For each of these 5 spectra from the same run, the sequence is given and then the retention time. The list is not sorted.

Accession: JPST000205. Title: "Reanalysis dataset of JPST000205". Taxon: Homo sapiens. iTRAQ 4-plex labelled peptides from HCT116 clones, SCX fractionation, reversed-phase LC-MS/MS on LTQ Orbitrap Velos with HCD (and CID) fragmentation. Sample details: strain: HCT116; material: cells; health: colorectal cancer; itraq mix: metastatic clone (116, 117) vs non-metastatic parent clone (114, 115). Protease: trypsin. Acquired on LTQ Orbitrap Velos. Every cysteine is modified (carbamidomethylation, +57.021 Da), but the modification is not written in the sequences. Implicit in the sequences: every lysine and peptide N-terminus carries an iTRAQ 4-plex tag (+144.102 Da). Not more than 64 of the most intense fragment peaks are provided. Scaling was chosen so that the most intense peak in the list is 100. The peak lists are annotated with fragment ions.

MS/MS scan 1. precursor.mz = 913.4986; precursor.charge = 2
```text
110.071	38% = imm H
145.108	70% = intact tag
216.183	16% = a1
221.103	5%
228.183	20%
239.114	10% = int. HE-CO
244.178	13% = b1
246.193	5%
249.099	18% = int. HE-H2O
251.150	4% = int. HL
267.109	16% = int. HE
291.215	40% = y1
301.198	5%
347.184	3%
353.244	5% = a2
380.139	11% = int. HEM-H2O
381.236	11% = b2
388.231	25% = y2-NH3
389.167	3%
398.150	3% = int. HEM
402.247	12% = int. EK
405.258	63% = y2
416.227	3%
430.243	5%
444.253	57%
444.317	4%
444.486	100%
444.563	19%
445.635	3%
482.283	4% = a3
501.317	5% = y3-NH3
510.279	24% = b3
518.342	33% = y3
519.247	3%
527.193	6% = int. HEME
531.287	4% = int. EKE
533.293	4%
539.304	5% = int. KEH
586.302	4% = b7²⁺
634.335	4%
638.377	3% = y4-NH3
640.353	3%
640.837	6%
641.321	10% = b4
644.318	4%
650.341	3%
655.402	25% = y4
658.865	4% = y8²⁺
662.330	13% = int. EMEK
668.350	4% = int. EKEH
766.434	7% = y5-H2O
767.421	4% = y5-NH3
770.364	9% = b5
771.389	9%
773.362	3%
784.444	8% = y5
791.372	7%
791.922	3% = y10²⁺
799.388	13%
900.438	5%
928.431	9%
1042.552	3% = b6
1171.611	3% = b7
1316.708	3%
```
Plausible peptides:
  VHEMEKEHLNK (almost certain)
tR = 19.9 min

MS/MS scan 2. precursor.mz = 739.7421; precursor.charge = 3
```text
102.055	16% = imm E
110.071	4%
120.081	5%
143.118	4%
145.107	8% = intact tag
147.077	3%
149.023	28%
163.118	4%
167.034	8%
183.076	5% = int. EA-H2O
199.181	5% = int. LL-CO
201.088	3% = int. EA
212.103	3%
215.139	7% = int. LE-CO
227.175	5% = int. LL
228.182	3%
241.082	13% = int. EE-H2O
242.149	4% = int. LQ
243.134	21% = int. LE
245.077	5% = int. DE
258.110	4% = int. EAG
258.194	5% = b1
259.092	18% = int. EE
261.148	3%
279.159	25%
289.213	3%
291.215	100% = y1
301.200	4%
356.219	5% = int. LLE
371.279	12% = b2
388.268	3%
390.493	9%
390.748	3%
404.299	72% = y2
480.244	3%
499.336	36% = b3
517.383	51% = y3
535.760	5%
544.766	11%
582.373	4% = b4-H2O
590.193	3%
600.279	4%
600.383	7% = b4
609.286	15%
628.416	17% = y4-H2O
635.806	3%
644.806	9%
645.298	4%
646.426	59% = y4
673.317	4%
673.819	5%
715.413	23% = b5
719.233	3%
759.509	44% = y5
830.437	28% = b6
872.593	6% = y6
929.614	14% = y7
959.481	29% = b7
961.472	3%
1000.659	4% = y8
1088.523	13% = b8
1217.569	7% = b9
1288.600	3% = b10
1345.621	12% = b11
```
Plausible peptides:
  LLQTDDEEEAGLLELLK (almost certain)
tR = 121.4 min

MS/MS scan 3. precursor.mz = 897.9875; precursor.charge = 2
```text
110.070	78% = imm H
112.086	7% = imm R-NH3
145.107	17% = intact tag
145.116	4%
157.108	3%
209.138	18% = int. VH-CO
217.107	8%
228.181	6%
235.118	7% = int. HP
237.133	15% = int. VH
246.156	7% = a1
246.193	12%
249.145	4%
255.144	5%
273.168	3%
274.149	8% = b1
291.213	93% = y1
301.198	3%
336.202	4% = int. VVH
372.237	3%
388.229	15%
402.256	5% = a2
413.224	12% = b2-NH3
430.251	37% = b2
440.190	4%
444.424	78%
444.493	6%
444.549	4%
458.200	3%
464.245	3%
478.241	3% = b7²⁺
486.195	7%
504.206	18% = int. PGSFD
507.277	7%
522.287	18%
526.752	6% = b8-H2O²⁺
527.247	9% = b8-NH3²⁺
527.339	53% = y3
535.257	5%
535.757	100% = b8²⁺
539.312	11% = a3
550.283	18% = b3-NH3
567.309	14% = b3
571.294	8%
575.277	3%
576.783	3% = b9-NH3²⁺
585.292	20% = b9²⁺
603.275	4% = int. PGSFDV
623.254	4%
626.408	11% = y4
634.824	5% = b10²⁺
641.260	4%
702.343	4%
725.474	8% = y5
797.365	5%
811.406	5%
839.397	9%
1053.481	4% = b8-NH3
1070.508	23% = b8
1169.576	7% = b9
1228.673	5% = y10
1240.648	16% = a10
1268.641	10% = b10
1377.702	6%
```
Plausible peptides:
  ERHPGSFDVVHVK (highly likely)
tR = 31.9 min

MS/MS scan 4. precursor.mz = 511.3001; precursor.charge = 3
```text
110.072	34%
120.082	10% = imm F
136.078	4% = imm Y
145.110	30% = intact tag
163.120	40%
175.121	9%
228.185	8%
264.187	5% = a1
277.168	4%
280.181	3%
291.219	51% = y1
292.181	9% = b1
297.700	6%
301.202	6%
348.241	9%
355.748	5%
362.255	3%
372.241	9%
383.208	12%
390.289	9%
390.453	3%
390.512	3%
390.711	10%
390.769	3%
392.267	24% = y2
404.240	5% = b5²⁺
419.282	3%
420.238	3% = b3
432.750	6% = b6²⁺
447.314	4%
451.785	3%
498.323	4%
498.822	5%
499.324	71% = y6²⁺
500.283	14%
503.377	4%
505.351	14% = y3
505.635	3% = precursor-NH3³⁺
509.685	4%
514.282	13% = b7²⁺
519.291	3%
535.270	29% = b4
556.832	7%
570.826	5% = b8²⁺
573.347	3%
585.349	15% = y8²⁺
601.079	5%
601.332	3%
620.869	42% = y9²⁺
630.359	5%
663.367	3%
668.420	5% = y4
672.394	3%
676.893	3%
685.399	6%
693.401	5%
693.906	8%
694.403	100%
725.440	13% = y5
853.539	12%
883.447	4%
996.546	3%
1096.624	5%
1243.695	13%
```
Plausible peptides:
  FAGDKGYLTK (almost certain)
tR = 41.9 min

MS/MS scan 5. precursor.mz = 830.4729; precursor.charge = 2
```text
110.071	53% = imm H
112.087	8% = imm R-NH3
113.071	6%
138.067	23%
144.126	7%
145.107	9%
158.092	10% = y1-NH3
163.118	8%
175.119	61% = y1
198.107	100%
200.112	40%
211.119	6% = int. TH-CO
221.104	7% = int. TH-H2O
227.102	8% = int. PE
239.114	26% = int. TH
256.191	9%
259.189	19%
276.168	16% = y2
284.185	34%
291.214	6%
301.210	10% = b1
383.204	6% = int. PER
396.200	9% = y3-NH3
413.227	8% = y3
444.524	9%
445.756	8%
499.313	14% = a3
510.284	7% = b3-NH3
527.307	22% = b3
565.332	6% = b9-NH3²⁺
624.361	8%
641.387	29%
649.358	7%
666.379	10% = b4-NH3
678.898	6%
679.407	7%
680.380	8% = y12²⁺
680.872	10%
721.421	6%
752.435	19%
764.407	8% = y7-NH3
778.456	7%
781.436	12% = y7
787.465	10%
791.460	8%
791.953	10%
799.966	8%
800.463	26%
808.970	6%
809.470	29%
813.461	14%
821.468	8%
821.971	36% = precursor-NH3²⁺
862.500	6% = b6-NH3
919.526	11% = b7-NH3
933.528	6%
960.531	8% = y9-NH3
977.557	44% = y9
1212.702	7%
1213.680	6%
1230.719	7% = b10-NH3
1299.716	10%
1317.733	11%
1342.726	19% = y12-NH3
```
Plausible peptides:
  RPERPVGPLTHTR (highly likely)
tR = 12.1 min